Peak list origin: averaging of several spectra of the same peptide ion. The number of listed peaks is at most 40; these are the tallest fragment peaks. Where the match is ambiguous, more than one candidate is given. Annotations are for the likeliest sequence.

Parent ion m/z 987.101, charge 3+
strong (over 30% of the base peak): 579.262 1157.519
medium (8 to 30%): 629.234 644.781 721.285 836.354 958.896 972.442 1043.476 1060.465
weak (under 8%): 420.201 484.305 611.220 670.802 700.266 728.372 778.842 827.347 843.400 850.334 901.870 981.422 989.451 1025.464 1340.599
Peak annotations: {"y4": 420.201, "y7": 721.285, "y8": 850.334, "y10": 1060.465, "y11": 1157.519, "y11++": 579.262, "y12++": 644.781, "y18++": 958.896, "b5": 484.305, "b7": 728.372, "b8": 843.400, "b9": 972.442, "b10": 1043.476, "b13": 1340.599, "y17-NH3++": 901.870, "b10-H2O": 1025.464, "precursor-NH3+++": 981.422, "int. PEADTD": 629.234}
Match: LGLSIDEDEAPEADTDMPPLEDDAGESK, probability 90%
Calculated monoisotopic mass: 2958.2812 Da | Matched intensity: 87% | Order taken from the database: L1-I5, D6-E7, P11-A13, D14-D16, P19-L20, D22-A24, G25-K28

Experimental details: The sample was taken from Zea mays. Ions fragmented via CID.